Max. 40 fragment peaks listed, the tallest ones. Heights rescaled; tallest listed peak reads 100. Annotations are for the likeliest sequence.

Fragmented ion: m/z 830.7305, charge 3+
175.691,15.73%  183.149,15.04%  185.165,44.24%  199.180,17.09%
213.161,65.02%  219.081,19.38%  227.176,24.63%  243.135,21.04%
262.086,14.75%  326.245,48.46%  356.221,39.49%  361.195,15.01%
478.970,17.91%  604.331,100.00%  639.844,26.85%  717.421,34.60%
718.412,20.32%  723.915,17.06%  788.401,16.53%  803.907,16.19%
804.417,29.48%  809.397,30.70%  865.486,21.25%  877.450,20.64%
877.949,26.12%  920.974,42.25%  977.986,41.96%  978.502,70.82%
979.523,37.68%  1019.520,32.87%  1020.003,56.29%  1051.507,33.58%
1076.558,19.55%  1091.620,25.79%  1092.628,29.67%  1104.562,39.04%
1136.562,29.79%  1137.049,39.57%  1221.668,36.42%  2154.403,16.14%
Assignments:
mz,ion
639.844,y11^2
803.907,y14^2
877.450,y15^2
920.974,y16^2
977.986,y17^2
1051.507,y18^2
1136.562,y20^2
219.081,b2
1104.562,y20-CH4SO^2
809.397,p-CH4SO^3
877.949,y15^2 isotope
Interpretation: AM[+15.9949]GIM[+15.9949]NSFVNDIFERIASEASR
Certainty: strong, 90%
Alternatives: none in contention
PTMs: oxidation on M2 and oxidation on M5; Chemical formula: C105H168N30O36S2; Intensity explained: 26%; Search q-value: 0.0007; Order not shown by the fragments: A1-M2, G3-I4, V9-D11, I12-R22
Probable co-eluting peptide: LVLLELNFLPTTGTK (2+, m/z 829.99): b2 213.161, b3 326.245, y6 604.331, y7 717.421, y10 1091.620

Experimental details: The sample was sourced from Mus musculus. enzyme=trypsin. Instrument: Orbitrap Exploris 480; fragmentation: HCD.